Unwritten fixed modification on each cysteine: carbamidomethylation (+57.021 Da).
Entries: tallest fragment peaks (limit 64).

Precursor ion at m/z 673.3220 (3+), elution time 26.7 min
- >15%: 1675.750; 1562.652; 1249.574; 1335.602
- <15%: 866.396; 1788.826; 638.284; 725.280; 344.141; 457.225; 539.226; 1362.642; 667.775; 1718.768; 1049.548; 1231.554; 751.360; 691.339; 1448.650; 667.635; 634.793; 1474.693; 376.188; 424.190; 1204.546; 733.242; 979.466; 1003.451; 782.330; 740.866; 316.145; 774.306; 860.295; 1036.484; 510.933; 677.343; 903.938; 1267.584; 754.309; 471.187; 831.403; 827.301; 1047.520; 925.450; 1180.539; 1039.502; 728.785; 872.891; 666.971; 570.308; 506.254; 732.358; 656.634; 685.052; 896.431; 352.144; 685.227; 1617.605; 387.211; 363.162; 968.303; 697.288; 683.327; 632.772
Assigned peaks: 424.190 y4, 539.226 y5, 638.284 y6, 751.360 y7, 376.188 y7^2+, 925.450 y9, 831.403 y17^2+, 866.396 b9, 979.466 b10, 1036.484 b11, 1180.539 b13, 1267.584 b14, 1249.574 b14-18, 1362.642 b15-18, 1788.826 b19-17, 667.635 parent-17^3+, 344.141 internal-VED
Best match: AGVEDHGSLIGGSSIVDPNGH
Estimated confidence: fairly high
PTMs: none | Calculated mass: 2016.9501 Da | Mass error: -2.9 ppm | Share of listed intensity explained: 25% | Bond coverage: 10 of 20 | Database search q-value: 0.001 | Organism: Periconia digitata | Precursor neutral mass: 2016.944 Da | Residues the ladder does not order: A1-E4, D5-L9, P18-H21

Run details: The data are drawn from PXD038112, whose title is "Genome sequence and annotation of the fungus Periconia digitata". Species sampled: Periconia digitata. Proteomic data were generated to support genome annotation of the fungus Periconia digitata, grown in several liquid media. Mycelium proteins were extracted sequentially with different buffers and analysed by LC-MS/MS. Sample details: strain: Y3 (CNCM I-4278); material: mycelium. The digesting enzyme was trypsin. Instrument: timsTOF Pro.